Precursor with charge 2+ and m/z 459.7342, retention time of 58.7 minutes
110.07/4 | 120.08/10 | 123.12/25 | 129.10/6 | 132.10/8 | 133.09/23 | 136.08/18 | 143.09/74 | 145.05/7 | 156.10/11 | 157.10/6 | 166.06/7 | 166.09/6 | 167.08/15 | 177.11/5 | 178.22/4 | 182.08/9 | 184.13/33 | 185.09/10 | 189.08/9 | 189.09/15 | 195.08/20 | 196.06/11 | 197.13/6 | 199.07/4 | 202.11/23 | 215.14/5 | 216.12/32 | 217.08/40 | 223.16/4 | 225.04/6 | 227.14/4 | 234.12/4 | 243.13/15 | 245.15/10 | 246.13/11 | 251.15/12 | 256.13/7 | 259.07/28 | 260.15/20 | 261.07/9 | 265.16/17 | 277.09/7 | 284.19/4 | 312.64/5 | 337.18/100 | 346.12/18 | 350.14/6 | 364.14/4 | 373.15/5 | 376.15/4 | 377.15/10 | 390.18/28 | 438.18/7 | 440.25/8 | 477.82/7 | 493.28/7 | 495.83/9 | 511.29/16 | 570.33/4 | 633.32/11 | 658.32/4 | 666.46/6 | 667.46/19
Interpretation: SPALAAM[Oxidation]EL, 90%
Mass error: +1.1 ppm
Cleavages seen: 6 of 8
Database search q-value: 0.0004
Protein match: U5 small nuclear ribonucleoprotein 200 kDa helicase (SNRNP200, O75643)
Taxon: Homo sapiens
Order not shown by the fragments: S1-P2, L4-A5
Ion assignments: 132.10 -> y1; 157.10 -> a2; 167.08 -> b2-H2O; 185.09 -> b2; 243.13 -> y2-H2O; 256.13 -> b3; 440.25 -> b5; 493.28 -> b6-H2O; 511.29 -> b6; 658.32 -> b7

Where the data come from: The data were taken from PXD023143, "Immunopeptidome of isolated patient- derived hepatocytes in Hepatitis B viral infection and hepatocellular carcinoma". The sample was obtained from Homo sapiens. Sample conditions: extract: HLA-I bound peptides (immunoprecipitation). Digestion protocol: none (no protease). Instrument: Orbitrap Fusion Lumos, HCD.